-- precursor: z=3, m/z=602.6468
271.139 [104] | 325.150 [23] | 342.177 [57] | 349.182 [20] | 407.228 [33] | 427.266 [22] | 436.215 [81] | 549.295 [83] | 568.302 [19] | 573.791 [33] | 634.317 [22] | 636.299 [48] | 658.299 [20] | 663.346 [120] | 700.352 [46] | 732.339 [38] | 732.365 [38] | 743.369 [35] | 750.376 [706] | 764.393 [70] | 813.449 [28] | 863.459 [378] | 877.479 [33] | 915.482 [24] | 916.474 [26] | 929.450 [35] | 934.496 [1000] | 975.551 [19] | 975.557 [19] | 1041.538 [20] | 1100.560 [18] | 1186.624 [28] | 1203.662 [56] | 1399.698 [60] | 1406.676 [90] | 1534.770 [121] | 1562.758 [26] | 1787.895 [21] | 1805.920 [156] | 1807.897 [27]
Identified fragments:
407.228: y3+ +YPK
636.299: y5+ +ND
764.393: y6+ +K
877.479: y7+ +I
1406.676: y12+
1534.770: y13+ +K
743.369: b8+
929.450: b9+ +W
1399.698: b13+
700.352: b13++
1562.758: b14+ +Y
1805.920: precursor+
Top hit: TGLKGNDGWIKNDYPK
Probability correct: 0.99
Mods: none
Precursor mass error: +4.3 ppm
Neutral mass: 1804.919 Da
Looks chimeric with: NGVAISNLSSSR, charge 2, m/z 602.82; its peaks: b3+ 271.139, b4+ 342.177, y3+ 349.182, y4+ 436.215, y6+ 663.346, y7+ 750.376, y8+ 863.459, y9+ 934.496

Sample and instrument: Sampled organism(s): Chryseobacterium nematophagum. Sample conditions: material: culture supernatant (secreted proteins); genotype: wild type; time: overnight culture; extract: TCA precipitation. Digestion: trypsin. Measurements were performed with timsTOF HT as the instrument.